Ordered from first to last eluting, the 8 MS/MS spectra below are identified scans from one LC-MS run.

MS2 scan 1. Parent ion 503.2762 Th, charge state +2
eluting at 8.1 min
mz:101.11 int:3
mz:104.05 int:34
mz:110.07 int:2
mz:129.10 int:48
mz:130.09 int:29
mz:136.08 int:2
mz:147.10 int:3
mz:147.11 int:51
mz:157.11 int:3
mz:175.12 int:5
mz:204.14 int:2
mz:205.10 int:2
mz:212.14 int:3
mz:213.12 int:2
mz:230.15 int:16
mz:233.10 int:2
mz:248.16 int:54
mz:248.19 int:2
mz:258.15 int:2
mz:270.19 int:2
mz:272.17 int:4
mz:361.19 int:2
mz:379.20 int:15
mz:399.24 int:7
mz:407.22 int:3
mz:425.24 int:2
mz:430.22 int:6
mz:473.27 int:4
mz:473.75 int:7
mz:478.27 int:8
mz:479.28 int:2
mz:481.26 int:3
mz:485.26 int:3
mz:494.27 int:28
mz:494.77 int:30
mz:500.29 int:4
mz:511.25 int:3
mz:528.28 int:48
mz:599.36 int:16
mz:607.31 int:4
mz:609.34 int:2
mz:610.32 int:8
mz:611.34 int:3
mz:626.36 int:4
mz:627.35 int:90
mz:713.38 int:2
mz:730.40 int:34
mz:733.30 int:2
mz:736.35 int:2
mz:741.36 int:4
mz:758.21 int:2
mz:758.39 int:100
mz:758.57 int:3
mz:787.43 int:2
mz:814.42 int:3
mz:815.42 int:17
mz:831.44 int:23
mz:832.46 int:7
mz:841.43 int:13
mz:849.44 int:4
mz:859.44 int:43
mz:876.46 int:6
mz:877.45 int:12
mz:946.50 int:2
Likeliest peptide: RIEEVMTK, very strong, 99%
Modified residues: none | Precursor error: +5.3 ppm | Backbone bonds with an ion: 7 of 7 | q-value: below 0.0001
Matched peaks:
* 758.39 = b6
* 627.35 = b5
* 248.16 = y2
* 147.11 = y1
* 528.28 = b4
* 129.10 = y1-18
* 859.44 = b7
* 730.40 = a6
* 104.05 = imm(M)
* 494.77 = precursor-17^2+
* 130.09 = y1-17
* 494.27 = precursor-18^2+
* 831.44 = y7-18
* 230.15 = y2-18
* 599.36 = a5
* 379.20 = y3
* 841.43 = b7-18
* 478.27 = y4
* 610.32 = b5-17
* 399.24 = b3
* 430.22 = b7^2+
* 741.36 = b6-17
* 500.29 = a4
* 849.44 = y7
* 607.31 = y5
* 511.25 = b4-17
* 101.11 = imm(K)
* 736.35 = y6
* 205.10 = internal-MT-28
* 270.19 = b2
* 361.19 = y3-18
* 233.10 = internal-MT
* 609.34 = b5-18

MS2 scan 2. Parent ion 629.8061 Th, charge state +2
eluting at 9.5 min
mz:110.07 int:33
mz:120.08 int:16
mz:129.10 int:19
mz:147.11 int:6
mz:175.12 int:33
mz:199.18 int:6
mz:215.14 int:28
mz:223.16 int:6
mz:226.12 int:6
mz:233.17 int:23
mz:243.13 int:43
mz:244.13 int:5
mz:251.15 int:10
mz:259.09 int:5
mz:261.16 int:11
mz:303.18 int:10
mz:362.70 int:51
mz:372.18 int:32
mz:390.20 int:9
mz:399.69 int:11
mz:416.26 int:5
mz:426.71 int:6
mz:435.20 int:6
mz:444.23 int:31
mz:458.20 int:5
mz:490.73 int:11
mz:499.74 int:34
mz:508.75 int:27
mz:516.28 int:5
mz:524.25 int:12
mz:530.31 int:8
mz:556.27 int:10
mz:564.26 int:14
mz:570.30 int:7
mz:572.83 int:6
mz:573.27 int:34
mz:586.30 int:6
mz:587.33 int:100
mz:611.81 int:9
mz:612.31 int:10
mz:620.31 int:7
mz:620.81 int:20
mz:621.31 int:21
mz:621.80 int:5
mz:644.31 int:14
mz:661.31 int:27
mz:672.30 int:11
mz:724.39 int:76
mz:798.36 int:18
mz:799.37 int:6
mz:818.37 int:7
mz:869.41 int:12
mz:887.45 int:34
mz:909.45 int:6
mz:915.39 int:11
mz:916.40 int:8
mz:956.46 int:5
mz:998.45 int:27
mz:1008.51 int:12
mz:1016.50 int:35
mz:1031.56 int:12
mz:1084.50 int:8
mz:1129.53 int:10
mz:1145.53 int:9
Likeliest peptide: FIEAHHSFDR, very strong, 99%
Modified residues: none | Precursor error: +6.8 ppm | Backbone bonds with an ion: 7 of 9 | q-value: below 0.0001
Matched peaks:
* 110.07 = imm(H)
* 175.12 = y1
* 998.45 = y8
* 661.31 = y5
* 233.17 = a2
* 621.31 = precursor-18^2+ isotope
* 620.81 = precursor-18^2+
* 798.36 = y6
* 120.08 = imm(F)
* 869.41 = y7
* 524.25 = y4
* 399.69 = y6^2+
* 490.73 = y8-18^2+
* 261.16 = b2
* 556.27 = y9^2+
* 390.20 = b3
* 1084.50 = b9
* 435.20 = y7^2+

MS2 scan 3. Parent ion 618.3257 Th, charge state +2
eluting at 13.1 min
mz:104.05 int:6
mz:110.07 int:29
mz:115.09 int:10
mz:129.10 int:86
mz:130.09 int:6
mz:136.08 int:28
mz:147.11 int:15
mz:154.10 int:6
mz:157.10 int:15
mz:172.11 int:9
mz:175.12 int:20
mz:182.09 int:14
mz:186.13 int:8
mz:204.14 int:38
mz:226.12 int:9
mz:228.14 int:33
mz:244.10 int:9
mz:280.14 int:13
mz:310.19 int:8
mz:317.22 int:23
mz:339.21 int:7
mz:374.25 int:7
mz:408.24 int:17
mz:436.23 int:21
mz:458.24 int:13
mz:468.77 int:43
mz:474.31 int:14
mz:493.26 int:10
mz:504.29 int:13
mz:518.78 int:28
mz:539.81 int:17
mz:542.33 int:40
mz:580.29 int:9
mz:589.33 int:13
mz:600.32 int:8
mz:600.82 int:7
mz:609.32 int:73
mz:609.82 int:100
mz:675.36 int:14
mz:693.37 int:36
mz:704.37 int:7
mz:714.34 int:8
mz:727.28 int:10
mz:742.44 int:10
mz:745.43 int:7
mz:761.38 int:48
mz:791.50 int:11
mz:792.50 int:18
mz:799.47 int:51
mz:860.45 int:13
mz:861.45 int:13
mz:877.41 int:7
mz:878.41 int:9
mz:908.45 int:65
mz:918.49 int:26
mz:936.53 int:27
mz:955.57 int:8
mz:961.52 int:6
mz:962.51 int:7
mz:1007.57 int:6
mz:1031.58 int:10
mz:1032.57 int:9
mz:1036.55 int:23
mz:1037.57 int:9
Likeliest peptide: QAKFGDDVISR, very strong, 99%
Modified residues: none | Precursor error: +5.1 ppm | Backbone bonds with an ion: 7 of 10 | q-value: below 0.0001
Matched peaks:
* 609.82 = precursor-17^2+
* 609.32 = precursor-18^2+
* 908.45 = y8
* 761.38 = y7
* 518.78 = y9^2+
* 1036.55 = y9
* 175.12 = y1
* 182.09 = b2-18
* 474.31 = y4
* 458.24 = b4-17
* 589.33 = y5
* 172.11 = a2
* 310.19 = b3-18
* 704.37 = y6
Further peaks fit a co-eluting peptide: GVAAHGSLPQLGK/2 at m/z 617.85, with y1 147.11, b2 157.10, y2 204.14, b3 228.14, y3 317.22, b5 436.23, y5 542.33, b7 580.29, b8 693.37, y8 799.47, b10 918.49, y9 936.53, y10 1007.57

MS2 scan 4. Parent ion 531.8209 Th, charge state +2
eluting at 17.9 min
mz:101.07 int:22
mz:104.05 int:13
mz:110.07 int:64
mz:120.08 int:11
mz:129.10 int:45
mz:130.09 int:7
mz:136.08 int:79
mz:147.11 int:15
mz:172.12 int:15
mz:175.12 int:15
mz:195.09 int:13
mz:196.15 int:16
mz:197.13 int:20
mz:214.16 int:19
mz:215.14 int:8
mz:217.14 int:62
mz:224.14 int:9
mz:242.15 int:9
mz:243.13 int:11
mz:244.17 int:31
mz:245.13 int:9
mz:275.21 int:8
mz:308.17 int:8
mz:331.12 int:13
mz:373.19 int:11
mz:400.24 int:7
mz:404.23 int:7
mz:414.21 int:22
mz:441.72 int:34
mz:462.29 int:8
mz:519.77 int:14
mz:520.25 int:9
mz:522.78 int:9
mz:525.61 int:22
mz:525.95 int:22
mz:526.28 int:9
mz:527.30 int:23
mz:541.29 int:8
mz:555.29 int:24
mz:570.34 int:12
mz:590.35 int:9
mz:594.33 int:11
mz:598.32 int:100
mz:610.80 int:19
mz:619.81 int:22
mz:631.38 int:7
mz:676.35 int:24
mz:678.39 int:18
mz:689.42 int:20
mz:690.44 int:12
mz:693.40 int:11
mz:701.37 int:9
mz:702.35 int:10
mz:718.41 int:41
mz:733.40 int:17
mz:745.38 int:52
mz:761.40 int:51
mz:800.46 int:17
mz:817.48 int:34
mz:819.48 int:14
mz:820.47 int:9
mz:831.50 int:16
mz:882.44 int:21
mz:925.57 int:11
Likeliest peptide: HGIVLLGEPK, strong, 90%
Modified residues: none | Precursor error: +3.7 ppm | Backbone bonds with an ion: 6 of 9 | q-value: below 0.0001
Matched peaks:
* 110.07 = imm(H)
* 129.10 = y1-18
* 244.17 = y2
* 147.11 = y1
* 819.48 = b8
* 195.09 = b2
* 690.44 = b7
* 925.57 = y9
* 526.28 = y5-17
* 308.17 = b3
* 130.09 = y1-17
Further peaks fit a co-eluting peptide: RQELAYLSQDLKK/3 at m/z 531.30, with y2 275.21, b3 414.21, b4 527.30, y5 631.38, y6 718.41, b6 761.40, y7 831.50

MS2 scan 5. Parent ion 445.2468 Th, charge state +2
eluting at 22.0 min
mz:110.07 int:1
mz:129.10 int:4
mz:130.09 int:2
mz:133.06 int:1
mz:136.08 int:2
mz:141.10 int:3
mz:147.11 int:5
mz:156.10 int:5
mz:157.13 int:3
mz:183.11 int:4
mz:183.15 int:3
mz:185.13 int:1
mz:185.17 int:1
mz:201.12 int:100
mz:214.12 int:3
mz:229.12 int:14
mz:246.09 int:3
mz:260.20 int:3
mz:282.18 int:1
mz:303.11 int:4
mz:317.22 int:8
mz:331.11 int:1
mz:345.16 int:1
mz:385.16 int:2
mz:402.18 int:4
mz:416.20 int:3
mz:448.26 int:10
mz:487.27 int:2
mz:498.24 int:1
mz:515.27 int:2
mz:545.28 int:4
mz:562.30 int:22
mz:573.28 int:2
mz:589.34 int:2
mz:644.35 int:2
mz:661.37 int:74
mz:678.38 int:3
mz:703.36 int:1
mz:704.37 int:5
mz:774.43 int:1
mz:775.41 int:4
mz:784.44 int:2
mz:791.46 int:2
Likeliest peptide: DIVNMGLK, very strong, 99%
Modified residues: none | Precursor error: +5.8 ppm | Backbone bonds with an ion: 6 of 7 | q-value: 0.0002
Matched peaks:
* 201.12 = a2
* 661.37 = y6
* 562.30 = y5
* 229.12 = b2
* 448.26 = y4
* 317.22 = y3
* 147.11 = y1
* 129.10 = y1-18
* 402.18 = internal-VNMG
* 303.11 = internal-NMG
* 545.28 = y5-17
* 214.12 = internal-VN
* 416.20 = internal-NMGL
* 246.09 = internal-NM
* 260.20 = y2
* 644.35 = y6-17
* 573.28 = b5
* 130.09 = y1-17
* 345.16 = internal-VNM

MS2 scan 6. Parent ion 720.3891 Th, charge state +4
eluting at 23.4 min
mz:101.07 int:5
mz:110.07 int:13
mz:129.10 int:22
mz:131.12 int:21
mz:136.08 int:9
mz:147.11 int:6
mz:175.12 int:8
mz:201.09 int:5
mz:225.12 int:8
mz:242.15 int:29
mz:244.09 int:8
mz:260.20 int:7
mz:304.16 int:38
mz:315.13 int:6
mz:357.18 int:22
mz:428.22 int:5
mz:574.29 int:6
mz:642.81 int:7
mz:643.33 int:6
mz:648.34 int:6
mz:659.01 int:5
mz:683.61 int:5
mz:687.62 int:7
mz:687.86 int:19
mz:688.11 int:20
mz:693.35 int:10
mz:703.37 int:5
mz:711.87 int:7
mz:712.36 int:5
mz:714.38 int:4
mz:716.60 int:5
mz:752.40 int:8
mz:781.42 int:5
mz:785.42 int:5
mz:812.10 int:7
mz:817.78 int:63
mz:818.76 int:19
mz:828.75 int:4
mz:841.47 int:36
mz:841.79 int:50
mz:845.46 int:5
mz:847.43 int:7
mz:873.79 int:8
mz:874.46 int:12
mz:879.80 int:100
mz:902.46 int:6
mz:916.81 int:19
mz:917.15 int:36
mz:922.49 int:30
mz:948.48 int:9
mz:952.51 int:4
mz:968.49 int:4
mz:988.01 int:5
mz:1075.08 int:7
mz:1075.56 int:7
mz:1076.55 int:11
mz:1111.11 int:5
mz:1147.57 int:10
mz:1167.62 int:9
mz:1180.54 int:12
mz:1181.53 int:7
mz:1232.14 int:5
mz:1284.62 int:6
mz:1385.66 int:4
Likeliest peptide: IQDAPVYRPLNILTHAQTAQTKDER, very strong, 99%
Modified residues: none | Precursor error: +6.1 ppm | Backbone bonds with an ion: 15 of 24 | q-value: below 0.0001
Matched peaks:
* 879.80 = y23^3+
* 817.78 = y21^3+
* 304.16 = y2
* 841.47 = y22^3+
* 922.49 = y24^3+
* 242.15 = b2
* 357.18 = b3
* 110.07 = imm(H)
* 1076.55 = y9
* 693.35 = y12^2+
* 1147.57 = y10
* 136.08 = imm(Y)
* 948.48 = y8
* 225.12 = b2-17
* 175.12 = y1
* 244.09 = internal-QD
* 752.40 = y19^3+
* 847.43 = y7
* 642.81 = y11^2+
* 574.29 = y10^2+
* 1284.62 = y11
* 648.34 = y5
* 101.07 = imm(Q)
* 785.42 = y20^3+
* 428.22 = b4
* 201.09 = y3-18^2+
* 1385.66 = y12

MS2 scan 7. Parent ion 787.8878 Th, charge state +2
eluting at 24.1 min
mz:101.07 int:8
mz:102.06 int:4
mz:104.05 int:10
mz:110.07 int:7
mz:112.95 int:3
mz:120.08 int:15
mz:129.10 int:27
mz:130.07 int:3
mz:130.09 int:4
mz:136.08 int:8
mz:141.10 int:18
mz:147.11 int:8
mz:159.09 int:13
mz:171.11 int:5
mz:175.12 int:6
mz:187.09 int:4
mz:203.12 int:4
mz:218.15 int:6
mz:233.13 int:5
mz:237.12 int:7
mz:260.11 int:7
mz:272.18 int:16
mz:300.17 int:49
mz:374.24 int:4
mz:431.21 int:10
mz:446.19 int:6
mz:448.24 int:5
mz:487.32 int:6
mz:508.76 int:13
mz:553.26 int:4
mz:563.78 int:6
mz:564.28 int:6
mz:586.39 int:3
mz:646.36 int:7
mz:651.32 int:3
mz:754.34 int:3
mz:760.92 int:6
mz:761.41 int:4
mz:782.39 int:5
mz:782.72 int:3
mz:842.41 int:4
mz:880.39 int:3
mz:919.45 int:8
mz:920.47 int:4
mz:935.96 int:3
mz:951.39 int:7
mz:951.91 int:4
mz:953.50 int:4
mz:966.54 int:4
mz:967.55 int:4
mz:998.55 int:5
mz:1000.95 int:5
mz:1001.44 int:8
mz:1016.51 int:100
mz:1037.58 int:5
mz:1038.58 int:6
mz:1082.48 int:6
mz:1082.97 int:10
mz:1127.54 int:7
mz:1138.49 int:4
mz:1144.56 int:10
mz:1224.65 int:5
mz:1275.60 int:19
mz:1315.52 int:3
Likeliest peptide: IWMQPGSESAEAIR, strong, 90%
Modified residues: none | Precursor error: +3.3 ppm | Backbone bonds with an ion: 6 of 13 | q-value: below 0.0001
Matched peaks:
* 1016.51 = y10
* 300.17 = b2
* 1275.60 = y12
* 272.18 = a2
* 508.76 = y10^2+
* 159.09 = imm(W)
* 431.21 = b3
* 104.05 = imm(M)
* 1144.56 = y11
* 919.45 = y9
* 101.07 = imm(Q)
* 1127.54 = y11-17
* 260.11 = internal-MQ
* 646.36 = y6
* 446.19 = internal-WMQ
* 564.28 = y11-18^2+ isotope
* 175.12 = y1
* 563.78 = y11-18^2+
* 102.06 = imm(E)
Further peaks fit a co-eluting peptide: FSEKNESGMQWADQHVIGVAK/3 at m/z 787.72, with y1 147.11, y2 218.15, y4 374.24, y5 487.32, y6 586.39, y9 966.54, y10 1037.58, b10 1138.49

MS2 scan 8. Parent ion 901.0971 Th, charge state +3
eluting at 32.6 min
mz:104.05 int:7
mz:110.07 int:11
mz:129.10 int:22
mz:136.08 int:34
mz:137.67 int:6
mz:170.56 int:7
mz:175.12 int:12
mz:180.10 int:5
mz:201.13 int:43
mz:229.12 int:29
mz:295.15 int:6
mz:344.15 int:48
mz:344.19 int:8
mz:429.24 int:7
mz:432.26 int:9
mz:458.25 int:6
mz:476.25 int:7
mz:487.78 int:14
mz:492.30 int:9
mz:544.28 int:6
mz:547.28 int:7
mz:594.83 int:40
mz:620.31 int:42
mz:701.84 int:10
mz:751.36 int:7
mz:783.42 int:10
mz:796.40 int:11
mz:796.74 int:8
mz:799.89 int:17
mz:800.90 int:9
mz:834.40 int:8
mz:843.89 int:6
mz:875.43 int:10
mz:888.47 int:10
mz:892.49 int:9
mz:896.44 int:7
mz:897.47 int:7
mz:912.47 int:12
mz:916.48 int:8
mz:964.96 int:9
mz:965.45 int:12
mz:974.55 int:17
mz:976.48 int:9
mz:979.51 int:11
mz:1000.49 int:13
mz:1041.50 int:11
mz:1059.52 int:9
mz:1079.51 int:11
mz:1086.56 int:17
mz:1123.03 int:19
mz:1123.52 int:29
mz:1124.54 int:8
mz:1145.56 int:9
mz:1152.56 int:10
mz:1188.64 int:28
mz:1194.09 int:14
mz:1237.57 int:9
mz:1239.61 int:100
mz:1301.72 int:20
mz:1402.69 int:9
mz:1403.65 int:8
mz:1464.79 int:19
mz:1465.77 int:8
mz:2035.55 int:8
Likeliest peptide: DIDISSAAGWSPHDYPTPLMAGTGNK, strong, 90%
Modified residues: none | Precursor error: +7.6 ppm | Backbone bonds with an ion: 12 of 25 | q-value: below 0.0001
Matched peaks:
* 344.15 = b3
* 201.13 = a2
* 136.08 = imm(Y)
* 1123.52 = y22^2+ isotope
* 229.12 = b2
* 129.10 = y1-18
* 1123.03 = y22^2+
* 799.89 = y15^2+
* 1086.56 = y11
* 1000.49 = y19^2+
* 110.07 = imm(H)
* 1079.51 = y21^2+
* 888.47 = y9
* 964.96 = y18^2+
* 834.40 = y16-18^2+
* 547.28 = y6
* 476.25 = y5
* 751.36 = y14^2+
* 429.24 = internal-IDIS
* 104.05 = imm(M)
Further peaks fit a co-eluting peptide: LVNHPLTAQVDLYPTEEQYGFLR/3 at m/z 901.81, with y1 175.12, y4 492.30, y6 783.42, b9 974.55, y8 1041.50, b11 1188.64, y10 1239.61, b12 1301.72, b13 1464.79

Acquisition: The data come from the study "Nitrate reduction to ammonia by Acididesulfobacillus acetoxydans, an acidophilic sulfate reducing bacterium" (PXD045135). Material from Acididesulfobacillus acetoxydans was analysed. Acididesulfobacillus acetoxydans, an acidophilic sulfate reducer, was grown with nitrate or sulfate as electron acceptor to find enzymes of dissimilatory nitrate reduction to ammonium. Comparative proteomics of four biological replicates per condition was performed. Proteins were proteolysed with trypsin. MS instrument: Orbitrap Exploris 480 | fragmentation: HCD.